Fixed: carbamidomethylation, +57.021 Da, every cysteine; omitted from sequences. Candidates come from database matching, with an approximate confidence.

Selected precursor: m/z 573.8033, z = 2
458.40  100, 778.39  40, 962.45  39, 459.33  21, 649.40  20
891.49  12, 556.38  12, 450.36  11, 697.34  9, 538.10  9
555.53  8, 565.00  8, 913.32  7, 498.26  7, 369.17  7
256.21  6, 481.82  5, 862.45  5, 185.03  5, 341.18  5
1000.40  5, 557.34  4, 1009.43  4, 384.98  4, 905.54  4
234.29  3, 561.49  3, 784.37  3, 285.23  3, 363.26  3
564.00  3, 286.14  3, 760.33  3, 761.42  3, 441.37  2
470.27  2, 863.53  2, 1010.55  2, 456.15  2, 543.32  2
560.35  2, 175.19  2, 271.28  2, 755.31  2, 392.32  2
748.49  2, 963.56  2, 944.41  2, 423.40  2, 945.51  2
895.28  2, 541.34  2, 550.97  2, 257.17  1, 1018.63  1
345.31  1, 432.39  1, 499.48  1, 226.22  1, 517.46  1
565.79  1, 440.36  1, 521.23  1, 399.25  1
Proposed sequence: AIAIEAQSESK 99%
Molecular formula: C48H83N13O19 | Monoisotopic mass: 1145.5928 Da | Error: -0.7 ppm | Intensity explained: 47% | Cleavages seen: 9 of 10 | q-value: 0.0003 | Observed mass: 1145.592 Da
Peaks accounted for:
185.03  b2+
234.29  y2+
256.21  b3+
341.18  a4+
363.26  y3+
369.17  b4+
450.36  y4+
470.27  a5+
481.82  y9++
498.26  b5+
538.10  y10++
560.35  y5-H2O+
649.40  y6+
697.34  b7+
760.33  y7-H2O+
778.39  y7+
784.37  b8+
891.49  y8+
913.32  b9+
962.45  y9+
963.56  y9+ isotope
1000.40  b10+

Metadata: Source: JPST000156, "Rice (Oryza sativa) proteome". The sample was prepared from Oryza sativa. Sample conditions: material: undifferentiated cultured cells; extract: tryptic digest. Proteins were cut into peptides with trypsin. Instrument for these spectra: LTQ Orbitrap. Fragment tolerance: 0.5 m/z.